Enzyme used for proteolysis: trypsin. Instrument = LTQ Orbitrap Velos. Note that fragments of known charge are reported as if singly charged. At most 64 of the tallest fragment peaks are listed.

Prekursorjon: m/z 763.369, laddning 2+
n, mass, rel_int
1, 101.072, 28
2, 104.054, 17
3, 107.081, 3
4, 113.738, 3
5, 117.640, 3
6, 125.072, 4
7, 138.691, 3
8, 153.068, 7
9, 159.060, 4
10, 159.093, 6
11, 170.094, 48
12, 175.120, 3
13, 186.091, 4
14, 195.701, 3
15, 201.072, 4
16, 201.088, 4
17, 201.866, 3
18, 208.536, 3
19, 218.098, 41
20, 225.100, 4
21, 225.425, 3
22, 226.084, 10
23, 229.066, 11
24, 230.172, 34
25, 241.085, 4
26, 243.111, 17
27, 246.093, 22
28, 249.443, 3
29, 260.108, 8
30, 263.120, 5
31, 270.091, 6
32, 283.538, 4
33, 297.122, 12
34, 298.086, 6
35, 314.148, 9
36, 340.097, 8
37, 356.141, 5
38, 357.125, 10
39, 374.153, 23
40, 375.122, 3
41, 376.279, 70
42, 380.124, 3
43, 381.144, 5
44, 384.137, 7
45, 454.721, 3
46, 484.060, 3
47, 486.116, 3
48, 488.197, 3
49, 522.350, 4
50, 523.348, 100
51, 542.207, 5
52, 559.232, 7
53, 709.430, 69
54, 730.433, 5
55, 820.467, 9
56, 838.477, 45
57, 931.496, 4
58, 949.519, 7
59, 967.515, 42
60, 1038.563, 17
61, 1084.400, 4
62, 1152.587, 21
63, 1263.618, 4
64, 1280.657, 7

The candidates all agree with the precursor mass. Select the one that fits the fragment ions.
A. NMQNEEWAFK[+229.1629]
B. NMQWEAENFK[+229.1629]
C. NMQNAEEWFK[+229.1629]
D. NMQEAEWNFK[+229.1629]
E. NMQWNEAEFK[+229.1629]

Option C. The matched b and y ions number 8 for A, 6 for B, 12 for C, 6 for D and 6 for E.

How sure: 0.99
Matched peaks: 101.072 Imm-Q; 104.054 Imm-M; 159.093 Imm-W; 186.091 internal NA; 201.088 internal AE; 218.098 a2; 229.066 b2-17; 230.172 cleaved tag; 243.111 internal QN; 246.093 b2; 260.108 internal MQ; 314.148 internal QNA; 356.141 b3-18; 357.125 b3-17; 374.153 b3; 376.279 y1; 488.197 b4; 523.348 y2; 542.207 b5-17; 559.232 b5; 709.430 y3; 820.467 y4-18; 838.477 y4; 967.515 y5; 1038.563 y6; 1152.587 y7; 1263.618 y8-17; 1280.657 y8